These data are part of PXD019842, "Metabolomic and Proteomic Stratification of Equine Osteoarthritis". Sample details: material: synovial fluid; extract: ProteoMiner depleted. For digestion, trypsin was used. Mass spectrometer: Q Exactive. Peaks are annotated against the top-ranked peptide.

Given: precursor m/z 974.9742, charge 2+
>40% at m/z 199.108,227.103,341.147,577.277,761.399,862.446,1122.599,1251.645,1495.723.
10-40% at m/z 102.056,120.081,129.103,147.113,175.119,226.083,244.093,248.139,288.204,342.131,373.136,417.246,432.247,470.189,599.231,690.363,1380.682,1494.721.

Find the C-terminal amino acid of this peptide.
It is arginine (R).

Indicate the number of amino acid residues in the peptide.
The peptide is 16 residues long.

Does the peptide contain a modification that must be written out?
Yes, the peptide has carbamidomethylation on C13.

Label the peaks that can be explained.
y1: 175.119
y2: 288.204
y3: 417.246
y4: 577.277
y5: 690.363
y6: 761.399
y7: 862.446
y9: 1122.599
y10: 1251.645
y11: 1380.682
y12: 1494.721
internal PE-CO: 199.108
internal EN-H2O: 226.083
internal PE: 227.103
internal EN: 244.093
internal PEN: 341.147
internal DPE: 342.131
internal ENE: 373.136
internal PENE: 470.189
internal PENEE: 599.231
imm E: 102.056
imm F: 120.081
y12 isotope: 1495.723

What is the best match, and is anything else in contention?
{"IDPENEEFLTALC[+57.0215]ELR": "99%"}

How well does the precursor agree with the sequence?
The calculated m/z comes out at 974.9697, for an error of +4.6 ppm.

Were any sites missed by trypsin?
It has none.